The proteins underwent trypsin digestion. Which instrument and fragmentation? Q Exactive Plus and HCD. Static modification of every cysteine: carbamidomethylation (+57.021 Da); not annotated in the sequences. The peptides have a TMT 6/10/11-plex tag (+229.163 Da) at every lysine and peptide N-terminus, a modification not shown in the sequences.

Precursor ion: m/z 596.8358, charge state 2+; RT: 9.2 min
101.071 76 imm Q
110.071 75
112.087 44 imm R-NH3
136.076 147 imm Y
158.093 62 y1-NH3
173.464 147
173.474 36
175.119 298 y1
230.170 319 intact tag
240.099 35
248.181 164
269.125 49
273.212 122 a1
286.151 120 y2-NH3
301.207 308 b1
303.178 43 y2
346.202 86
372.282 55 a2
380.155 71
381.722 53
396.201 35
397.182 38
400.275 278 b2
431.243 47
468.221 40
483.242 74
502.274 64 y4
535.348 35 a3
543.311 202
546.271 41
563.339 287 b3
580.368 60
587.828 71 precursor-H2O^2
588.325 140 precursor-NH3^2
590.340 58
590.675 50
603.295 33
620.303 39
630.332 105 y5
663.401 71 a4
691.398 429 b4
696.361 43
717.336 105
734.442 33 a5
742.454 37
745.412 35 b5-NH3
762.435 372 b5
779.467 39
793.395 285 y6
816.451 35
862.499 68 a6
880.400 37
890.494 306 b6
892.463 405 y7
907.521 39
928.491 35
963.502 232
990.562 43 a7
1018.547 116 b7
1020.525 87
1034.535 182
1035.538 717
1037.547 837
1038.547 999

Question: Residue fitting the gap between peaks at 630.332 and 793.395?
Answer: Gap of 163.063 observed, consistent with residue mass 163.063 for tyrosine (Y).

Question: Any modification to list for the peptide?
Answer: Negative.

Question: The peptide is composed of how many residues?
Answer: 8 amino acid residues.

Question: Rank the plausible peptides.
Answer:
  AVYQAQQR, probability 99%

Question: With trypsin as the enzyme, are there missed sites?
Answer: It has none.

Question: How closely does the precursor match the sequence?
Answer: Calculated m/z 596.8354 implies an error of +0.6 ppm.

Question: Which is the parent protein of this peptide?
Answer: Uncharacterized protein (CTHT_0005230, G0RY33, Chaetomium thermophilum), residues 525 to 532.